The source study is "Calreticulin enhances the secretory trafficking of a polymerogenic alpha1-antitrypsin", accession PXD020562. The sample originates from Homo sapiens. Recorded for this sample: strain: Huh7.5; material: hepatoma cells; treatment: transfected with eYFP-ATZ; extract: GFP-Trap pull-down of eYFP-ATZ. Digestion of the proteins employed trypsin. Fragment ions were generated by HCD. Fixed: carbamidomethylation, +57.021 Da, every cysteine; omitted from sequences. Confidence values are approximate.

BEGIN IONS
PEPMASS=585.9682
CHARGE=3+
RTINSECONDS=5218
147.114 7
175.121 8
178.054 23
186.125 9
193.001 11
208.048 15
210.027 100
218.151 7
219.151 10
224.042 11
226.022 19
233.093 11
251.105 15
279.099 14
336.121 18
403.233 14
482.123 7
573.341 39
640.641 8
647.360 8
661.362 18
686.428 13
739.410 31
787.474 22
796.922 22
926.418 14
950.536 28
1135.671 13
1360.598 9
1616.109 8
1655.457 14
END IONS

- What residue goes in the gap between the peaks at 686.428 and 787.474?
  The distance between the peaks is 101.046, which fits the residue mass of threonine (T), 101.048.

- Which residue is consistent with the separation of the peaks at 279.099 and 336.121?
  The distance between the peaks is 57.022, which fits the residue mass of glycine (G), 57.021.

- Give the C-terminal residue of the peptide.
  K, lysine.

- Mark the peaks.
  y1 +K (147.114), y2 +A (218.151), y4 +GQ (403.233), y6 +GL (573.341), y7 +I (686.428), y8 +T (787.474), y9 +Y (950.536), y13²⁺ (661.362), y15²⁺ +GV (739.410), y16²⁺ +D (796.922), b2 +YD (279.099), b3 +G (336.121), a2 (251.105), int GK (186.125)

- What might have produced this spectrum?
  YDGVDAGKYTIGLGQAK, probability 99%

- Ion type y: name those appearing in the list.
  y1, y2, y4, y6, y7, y8, y9, y13, y15 and y16.

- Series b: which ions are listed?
  b2 and b3.